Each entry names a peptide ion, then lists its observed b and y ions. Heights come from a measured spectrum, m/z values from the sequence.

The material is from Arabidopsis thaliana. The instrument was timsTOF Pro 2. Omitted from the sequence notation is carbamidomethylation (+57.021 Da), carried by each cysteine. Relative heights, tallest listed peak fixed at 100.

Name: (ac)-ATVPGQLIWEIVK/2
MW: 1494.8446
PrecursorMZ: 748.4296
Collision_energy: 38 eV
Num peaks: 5
674.387 69 y5
787.471 71 y6
900.555 55 y7
1085.635 33 y9
1182.688 100 y10

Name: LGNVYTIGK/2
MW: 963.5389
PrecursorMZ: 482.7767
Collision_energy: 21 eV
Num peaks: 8
285.156 77 b3
317.218 65 y3
418.266 70 y4
581.329 100 y5
648.335 35 b6
680.398 28 y6
794.441 22 y7
851.462 55 y8

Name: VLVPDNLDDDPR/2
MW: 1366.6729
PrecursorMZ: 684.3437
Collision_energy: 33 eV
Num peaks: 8
272.172 84 y2
502.226 58 y4
617.253 69 y5
730.337 44 y6
844.380 5 y7
959.406 30 y8
1056.459 100 y9
1096.516 57 b10

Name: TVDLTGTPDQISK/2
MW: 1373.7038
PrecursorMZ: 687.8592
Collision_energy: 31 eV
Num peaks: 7
587.304 27 b6
687.367 96 y6
688.351 90 b7
788.415 54 y7
845.436 100 y8
946.484 66 y9
1059.568 23 y10